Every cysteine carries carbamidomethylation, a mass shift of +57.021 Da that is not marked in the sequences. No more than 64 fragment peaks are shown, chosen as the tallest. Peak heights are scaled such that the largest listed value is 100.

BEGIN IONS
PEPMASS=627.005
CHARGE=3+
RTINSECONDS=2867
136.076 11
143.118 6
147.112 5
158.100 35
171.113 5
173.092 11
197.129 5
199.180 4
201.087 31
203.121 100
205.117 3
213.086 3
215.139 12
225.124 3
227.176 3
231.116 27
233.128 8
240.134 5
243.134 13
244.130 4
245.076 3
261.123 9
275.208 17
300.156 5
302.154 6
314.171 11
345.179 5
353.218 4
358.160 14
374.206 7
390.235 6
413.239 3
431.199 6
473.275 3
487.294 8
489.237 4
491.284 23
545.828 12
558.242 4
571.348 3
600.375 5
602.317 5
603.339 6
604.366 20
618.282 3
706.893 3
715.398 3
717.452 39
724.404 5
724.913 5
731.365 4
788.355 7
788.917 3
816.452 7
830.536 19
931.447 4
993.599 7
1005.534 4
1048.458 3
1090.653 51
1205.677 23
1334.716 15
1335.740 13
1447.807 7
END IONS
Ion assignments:
y(1): 147.112
y(2): 275.208
y(3): 390.235
y(4): 491.284
y(5): 604.366
y(6): 717.452
y(7): 830.536
y(8): 993.599
y(9): 1090.653
y(9)^2: 545.828
y(10): 1205.677
y(10)^2: 603.339
y(11): 1334.716
y(12): 1447.807
y(12)^2: 724.404
y(13)^2: 788.917
b(2): 231.116
b(3): 302.154
b(4): 431.199
b(7): 788.355
b(9): 1048.458
y(4)-18: 473.275
y(12)-18^2: 715.398
a(2): 203.121
VA-28 internal: 143.118
VA internal: 171.113
AE-28 internal: 173.092
IT-18 internal: 197.129
IL-28 internal: 199.180
AE internal: 201.087
DP internal: 213.086
IT internal: 215.139
EL-18 internal: 225.124
IL internal: 227.176
PY-28 internal: 233.128
EL internal: 243.134
DK internal: 244.130
ED internal: 245.076
PY internal: 261.123
VAE internal: 300.156
AEL internal: 314.171
TDK internal: 345.179
LED internal: 358.160
PYI internal: 374.206
VAEL internal: 413.239
PYIL internal: 487.294
DPYI internal: 489.237
PYILI internal: 600.375
Imm-Y: 136.076
Possible sequences:
  MVAELEDPYILITDKK as its M+1 isotope, probability 90%
Modifications: none
Chemical formula: C85H140N18O27S
Theoretical neutral mass: 1876.9856 Da
Observed mass: 1877.993 Da (M+1 peak)
Residues the ladder does not order: M1-V2

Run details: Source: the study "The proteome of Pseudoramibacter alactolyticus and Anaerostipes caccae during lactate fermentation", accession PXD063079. The study's record names Anaerostipes caccae and Pseudoramibacter alactolyticus. Experimental condition: material: cells; time: mid-exponential phase. Enzymatic digestion was performed using trypsin. Fragment spectra were generated by HCD and measured on Q Exactive.